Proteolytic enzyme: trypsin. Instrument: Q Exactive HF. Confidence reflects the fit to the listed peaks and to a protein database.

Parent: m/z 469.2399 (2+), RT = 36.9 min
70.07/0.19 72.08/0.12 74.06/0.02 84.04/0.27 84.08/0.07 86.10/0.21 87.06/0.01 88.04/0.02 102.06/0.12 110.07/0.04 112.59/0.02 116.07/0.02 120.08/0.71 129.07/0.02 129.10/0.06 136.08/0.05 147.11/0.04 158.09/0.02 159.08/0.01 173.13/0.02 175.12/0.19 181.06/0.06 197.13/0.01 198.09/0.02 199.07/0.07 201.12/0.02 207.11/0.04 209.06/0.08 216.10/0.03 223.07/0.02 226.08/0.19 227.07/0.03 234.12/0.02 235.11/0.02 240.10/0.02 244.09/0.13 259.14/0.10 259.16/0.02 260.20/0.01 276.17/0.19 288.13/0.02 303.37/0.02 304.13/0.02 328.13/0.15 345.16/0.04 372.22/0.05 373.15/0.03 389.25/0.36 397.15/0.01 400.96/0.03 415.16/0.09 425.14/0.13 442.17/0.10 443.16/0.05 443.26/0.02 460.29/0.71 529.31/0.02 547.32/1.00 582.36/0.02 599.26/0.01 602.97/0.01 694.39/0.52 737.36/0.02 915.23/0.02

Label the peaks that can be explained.
175.12 is y1 +R | 276.17 is y2 +T | 389.25 is y3 +L | 460.29 is y4 +A | 547.32 is y5 +S | 694.39 is y6 +F | 244.09 is b2 +EN | 158.09 is y1-NH3 | 259.14 is y2-NH3 | 372.22 is y3-NH3 | 443.26 is y4-NH3 | 529.31 is y5-H2O | 226.08 is b2-H2O | 227.07 is b2-NH3 | 373.15 is b3-H2O | 102.06 is a1 | 216.10 is a2 | 159.08 is internal-SA | 207.11 is internal-FS-CO | 235.11 is internal-FS | 74.06 is imm. T | 84.04 is imm. E-H2O | 86.10 is imm. L/I | 87.06 is imm. N | 120.08 is imm. F

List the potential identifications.
ENFSALTR 0.99

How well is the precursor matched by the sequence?
The m/z calculates to 469.2405, so the error is -1.3 ppm.

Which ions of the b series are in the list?
b2.